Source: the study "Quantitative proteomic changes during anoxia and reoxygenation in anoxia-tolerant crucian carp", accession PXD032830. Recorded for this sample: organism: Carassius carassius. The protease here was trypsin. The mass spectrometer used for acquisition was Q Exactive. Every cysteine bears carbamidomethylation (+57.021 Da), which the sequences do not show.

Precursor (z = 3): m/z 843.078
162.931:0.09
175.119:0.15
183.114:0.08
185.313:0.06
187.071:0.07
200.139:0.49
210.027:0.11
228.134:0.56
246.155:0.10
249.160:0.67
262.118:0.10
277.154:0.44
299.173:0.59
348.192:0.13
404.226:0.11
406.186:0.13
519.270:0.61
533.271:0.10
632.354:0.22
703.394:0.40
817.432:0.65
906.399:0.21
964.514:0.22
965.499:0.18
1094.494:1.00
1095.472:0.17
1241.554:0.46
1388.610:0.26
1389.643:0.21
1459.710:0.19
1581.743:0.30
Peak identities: 175.119 y(1) | 246.155 y(2) | 406.186 y(3) | 519.270 y(4) | 632.354 y(5) | 703.394 y(6) | 817.432 y(7) | 1581.743 y(14) | 277.154 b(2) | 348.192 b(3) | 249.160 a(2) | 187.071 int(GE) | 262.118 int(FN)
Possible identities:
* LYAAGENKVGTDESQFNAILCAR: 99%
Chemical formula: C108H171N31O37S | Monoisotopic mass: 2526.2173 Da | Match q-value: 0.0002 | Residues whose order the peaks leave open: L1-Y2, A4-V9, G10-F16
Looks chimeric with: NIAFFSTNCVEGTAR, 2+, precursor 843.90. Ions: 228.134 b(2) | 299.173 b(3) | 404.226 y(4) | 533.271 y(5) | 1094.494 y(10) | 1241.554 y(11)